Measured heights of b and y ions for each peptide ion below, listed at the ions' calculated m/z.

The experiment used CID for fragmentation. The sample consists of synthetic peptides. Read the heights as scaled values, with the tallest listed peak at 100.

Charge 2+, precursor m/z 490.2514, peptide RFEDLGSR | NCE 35
175.119 7 y1
262.151 2 y2
274.627 2 b4(2+)
304.177 2 b2
319.172 3 y3
359.680 2 b6(2+)
403.196 4 b7(2+)
412.201 3 y7(2+)
432.257 100 y4
433.219 29 b3
547.283 6 y5
548.246 94 b4
661.330 7 b5
676.326 4 y6
718.352 6 b6
805.384 7 b7
823.394 10 y7

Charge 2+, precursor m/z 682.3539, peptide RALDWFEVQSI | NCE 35
219.134 10 y2
228.146 5 b2
341.230 4 b3
347.193 13 y3
395.206 2 b6(2+)
446.261 8 y4
456.257 18 b4
459.727 5 b7(2+)
509.261 21 b8(2+)
573.291 23 b9(2+)
575.304 8 y5
616.807 100 b10(2+)
642.336 15 b5
722.372 8 y6
789.404 21 b6
908.451 4 y7
918.447 41 b7
1017.515 61 b8
1023.478 2 y8
1145.574 50 b9
1232.606 2 b10

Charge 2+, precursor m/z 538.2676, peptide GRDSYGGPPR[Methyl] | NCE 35
189.135 18 y1
214.130 18 b2
286.187 9 y2
290.130 2 b5(2+)
318.640 2 b6(2+)
329.157 53 b3
330.677 8 y6(2+)
347.151 7 b7(2+)
374.193 2 y7(2+)
383.240 31 y3
395.678 10 b8(2+)
416.189 16 b4
431.706 7 y8(2+)
440.262 33 y4
444.204 12 b9(2+)
497.283 100 y5
509.757 15 y9(2+)
579.252 12 b5
636.274 19 b6
660.346 42 y6
693.295 92 b7
747.378 99 y7
790.348 27 b8
862.405 79 y8
887.401 36 b9

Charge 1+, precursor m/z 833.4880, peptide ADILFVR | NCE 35
300.155 1 b3
413.239 1 b4
560.308 2 b5
647.424 100 y5

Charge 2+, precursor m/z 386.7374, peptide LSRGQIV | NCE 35
118.086 12 y1
201.123 4 b2
231.170 20 y2
271.656 12 b5(2+)
328.198 100 b6(2+)
330.195 4 y6(2+)
357.224 10 b3
359.229 8 y3
414.246 6 b4
416.250 2 y4
542.305 75 b5
572.352 8 y5
655.389 98 b6
659.383 6 y6

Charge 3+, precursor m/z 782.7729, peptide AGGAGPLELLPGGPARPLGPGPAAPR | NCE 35
524.283 1 b7
628.865 2 y13(2+)
653.325 2 b8
657.375 1 y14(2+)
685.886 3 y15(2+)
707.894 3 b16(2+)
722.394 1 y8
734.413 100 y16(2+)
766.409 3 b9
790.955 15 y17(2+)
847.497 29 y18(2+)
879.493 10 b10
912.018 20 y19(2+)
932.531 4 y10
968.560 3 y20(2+)
1017.086 22 y21(2+)
1045.597 14 y22(2+)

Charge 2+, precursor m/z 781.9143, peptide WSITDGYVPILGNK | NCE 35
274.119 4 b2
318.177 6 y3
387.203 2 b3
431.261 10 y4
488.250 4 b4
538.293 1 y10(2+)
544.345 2 y5
588.817 2 y11(2+)
603.277 13 b5
641.398 100 y6
645.359 8 y12(2+)
660.299 2 b6
688.875 2 y13(2+)
740.466 38 y7
823.362 5 b7
903.530 12 y8
922.430 20 b8
960.551 46 y9
1075.578 29 y10
1132.567 7 b10
1176.626 38 y11
1245.651 8 b11
1289.710 10 y12
1376.742 3 y13
1416.716 2 b13

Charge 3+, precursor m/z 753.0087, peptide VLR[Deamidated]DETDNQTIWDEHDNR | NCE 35
213.160 1 b2
289.162 5 y2
370.245 4 b3
393.162 1 y6(2+)
485.272 1 b4
486.202 6 y7(2+)
541.248 1 y4
542.744 2 y8(2+)
587.273 2 b10(2+)
593.268 4 y9(2+)
657.297 2 y10(2+)
670.290 7 y5
714.319 13 y11(2+)
715.362 3 b6
736.854 1 b12(2+)
771.832 10 y12(2+)
785.317 3 y6
822.356 19 y13(2+)
830.389 2 b7
886.877 16 y14(2+)
944.432 100 b8
971.397 7 y7
984.932 7 b16(2+)
1022.933 36 y16(2+)
1072.491 1 b9
1084.481 3 y8

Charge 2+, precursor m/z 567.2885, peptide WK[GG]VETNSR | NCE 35
175.119 1 y1
262.151 1 y2
353.180 1 y6(2+)
376.194 4 y3
429.224 17 b2
436.717 2 b6(2+)
474.249 8 y7(2+)
477.242 11 y4
480.233 1 b7(2+)
528.293 11 b3
606.284 24 y5
657.336 3 b4
705.353 100 y6
758.383 2 b5
872.426 3 b6
947.490 3 y7
959.458 1 b7

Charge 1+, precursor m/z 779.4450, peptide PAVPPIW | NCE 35
415.234 3 y3
512.287 100 y4
575.355 19 b6
611.355 5 y5
682.392 1 y6

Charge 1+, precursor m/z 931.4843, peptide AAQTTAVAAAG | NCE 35
544.273 1 b6
643.341 7 b7
714.378 11 b8
785.415 38 b9
856.452 100 b10